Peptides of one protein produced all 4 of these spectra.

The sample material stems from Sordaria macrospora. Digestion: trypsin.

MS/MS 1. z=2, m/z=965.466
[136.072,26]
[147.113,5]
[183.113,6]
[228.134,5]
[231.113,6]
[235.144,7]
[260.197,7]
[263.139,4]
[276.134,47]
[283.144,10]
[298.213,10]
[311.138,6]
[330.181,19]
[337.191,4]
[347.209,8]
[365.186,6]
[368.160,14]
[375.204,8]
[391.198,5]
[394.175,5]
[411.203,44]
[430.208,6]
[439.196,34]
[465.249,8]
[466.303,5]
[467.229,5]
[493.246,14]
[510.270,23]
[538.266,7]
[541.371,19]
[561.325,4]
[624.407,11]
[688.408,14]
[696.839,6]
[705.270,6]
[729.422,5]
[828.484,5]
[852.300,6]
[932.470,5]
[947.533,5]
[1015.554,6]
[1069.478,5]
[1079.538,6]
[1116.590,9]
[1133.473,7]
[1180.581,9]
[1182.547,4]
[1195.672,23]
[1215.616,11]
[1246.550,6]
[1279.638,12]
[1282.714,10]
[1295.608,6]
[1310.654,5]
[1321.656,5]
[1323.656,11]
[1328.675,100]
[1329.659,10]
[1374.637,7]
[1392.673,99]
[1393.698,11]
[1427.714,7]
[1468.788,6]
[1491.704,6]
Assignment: AGFYVPDTFEDM[+15.9949]PALLK
Probability: 99%
Fragment annotation: 147.113 y1 | 260.197 y2 | 541.371 y5 | 688.408 y6 | 932.470 y8 | 1079.538 y9 | 1180.581 y10 | 1295.608 y11 | 1392.673 y12 | 696.839 y12(2+) | 276.134 b3 | 439.196 b4 | 538.266 b5 | 624.407 y6-CH4SO | 1116.590 y10-CH4SO | 1328.675 y12-CH4SO | 411.203 a4 | 510.270 a5 | 298.213 internal ALL | 368.160 internal GFY | 467.229 internal GFYV | 705.270 internal PDTFED

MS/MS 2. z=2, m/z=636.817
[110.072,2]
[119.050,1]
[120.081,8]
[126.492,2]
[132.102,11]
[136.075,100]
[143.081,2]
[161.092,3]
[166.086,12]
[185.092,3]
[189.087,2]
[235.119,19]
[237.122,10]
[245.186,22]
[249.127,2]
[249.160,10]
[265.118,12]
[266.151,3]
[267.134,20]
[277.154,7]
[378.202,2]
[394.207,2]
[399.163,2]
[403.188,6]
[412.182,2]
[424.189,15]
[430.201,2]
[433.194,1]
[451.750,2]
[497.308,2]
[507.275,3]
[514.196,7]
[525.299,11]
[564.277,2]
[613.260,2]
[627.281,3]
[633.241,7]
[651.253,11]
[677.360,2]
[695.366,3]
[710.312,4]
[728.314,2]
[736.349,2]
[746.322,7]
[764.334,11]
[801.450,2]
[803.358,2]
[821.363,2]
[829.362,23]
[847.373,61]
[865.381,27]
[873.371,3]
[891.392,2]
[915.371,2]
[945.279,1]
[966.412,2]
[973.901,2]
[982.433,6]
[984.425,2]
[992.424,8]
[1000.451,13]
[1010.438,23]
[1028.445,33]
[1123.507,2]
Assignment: HPWDDITYLL
Probability: 99%
Fragment annotation: 132.102 y1 | 245.186 y2 | 235.119 b2 | 651.253 b5 | 764.334 b6 | 865.381 b7 | 433.194 b7(2+) | 1028.445 b8 | 403.188 b3-H2O | 633.241 b5-H2O | 746.322 b6-H2O | 847.373 b7-H2O | 424.189 b7-H2O(2+) | 1010.438 b8-H2O | 1123.507 b9-H2O | 1000.451 a8 | 237.122 internal TY-CO | 249.160 internal YL-CO | 265.118 internal TY | 277.154 internal YL | 378.202 internal ITY | 399.163 internal PWD | 514.196 internal PWDD | 110.072 imm. H | 136.075 imm. Y

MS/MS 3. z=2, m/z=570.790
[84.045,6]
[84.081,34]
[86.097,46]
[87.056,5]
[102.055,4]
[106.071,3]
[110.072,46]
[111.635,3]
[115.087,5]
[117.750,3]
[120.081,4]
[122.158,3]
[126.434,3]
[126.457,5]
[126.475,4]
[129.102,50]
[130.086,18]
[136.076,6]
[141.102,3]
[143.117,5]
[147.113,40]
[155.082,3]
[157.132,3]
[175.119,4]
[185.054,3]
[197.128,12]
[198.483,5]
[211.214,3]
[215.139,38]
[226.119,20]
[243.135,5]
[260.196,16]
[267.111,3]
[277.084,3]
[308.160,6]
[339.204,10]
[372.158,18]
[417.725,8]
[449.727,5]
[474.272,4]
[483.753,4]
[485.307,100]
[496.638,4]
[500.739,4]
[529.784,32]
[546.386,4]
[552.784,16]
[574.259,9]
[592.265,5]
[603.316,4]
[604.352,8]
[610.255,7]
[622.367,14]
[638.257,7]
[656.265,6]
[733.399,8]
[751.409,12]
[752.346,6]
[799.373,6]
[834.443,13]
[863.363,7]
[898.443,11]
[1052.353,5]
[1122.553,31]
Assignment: ELM[+15.9949]EHPQIK
Probability: 99%
Fragment annotation: 147.113 y1 | 260.196 y2 | 485.307 y4 | 622.367 y5 | 751.409 y6 | 898.443 y7 | 449.727 y7(2+) | 243.135 b2 | 656.265 b5 | 129.102 y1-H2O | 130.086 y1-NH3 | 733.399 y6-H2O | 834.443 y7-CH4SO | 417.725 y7-CH4SO(2+) | 372.158 b3-H2O | 638.257 b5-H2O | 863.363 b7-H2O | 102.055 a1 | 215.139 a2 | 226.119 internal PQ | 267.111 internal EH | 277.084 internal M[+15.9949]E | 339.204 internal PQI | 84.045 imm. E-H2O | 84.081 imm. K-NH3 | 86.097 imm. L/I | 110.072 imm. H

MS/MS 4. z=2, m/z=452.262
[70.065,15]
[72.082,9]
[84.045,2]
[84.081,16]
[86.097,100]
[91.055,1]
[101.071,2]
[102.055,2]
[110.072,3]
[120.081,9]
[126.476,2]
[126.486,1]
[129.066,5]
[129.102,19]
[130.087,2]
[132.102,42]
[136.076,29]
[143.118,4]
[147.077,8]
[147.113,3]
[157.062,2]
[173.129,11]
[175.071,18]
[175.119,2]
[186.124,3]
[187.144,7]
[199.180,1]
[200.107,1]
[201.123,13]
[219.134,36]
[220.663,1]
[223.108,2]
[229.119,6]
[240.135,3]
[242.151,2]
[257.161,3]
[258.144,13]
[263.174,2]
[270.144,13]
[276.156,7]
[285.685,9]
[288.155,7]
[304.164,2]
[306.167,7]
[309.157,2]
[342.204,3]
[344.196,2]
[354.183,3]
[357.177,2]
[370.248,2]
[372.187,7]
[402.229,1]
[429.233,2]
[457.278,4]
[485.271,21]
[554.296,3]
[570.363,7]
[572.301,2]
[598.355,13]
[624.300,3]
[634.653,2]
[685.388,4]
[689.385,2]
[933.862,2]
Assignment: AGKDLISSL
Probability: 99%
Fragment annotation: 132.102 y1 | 219.134 y2 | 306.167 y3 | 129.066 b2 | 257.161 b3 | 372.187 b4 | 485.271 b5 | 598.355 b6 | 685.388 b7 | 201.123 y2-H2O | 288.155 y3-H2O | 240.135 b3-NH3 | 101.071 a2 | 457.278 a5 | 570.363 a6 | 147.077 internal SS-CO | 157.062 internal SS-H2O | 175.071 internal SS | 186.124 internal GK | 229.119 internal DL | 342.204 internal DLI | 429.233 internal DLIS | 84.081 imm. K-NH3 | 86.097 imm. L/I

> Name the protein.
ATP citrate synthase (acl1, A0A8S8ZNB4).

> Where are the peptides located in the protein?
ELMEHPQIK (144-152), AGFYVPDTFEDMPALLK (342-358), AGKDLISSL (476-484), HPWDDITYLL (646-655).

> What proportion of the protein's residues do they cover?
covered=45; length=674 residues; coverage=7%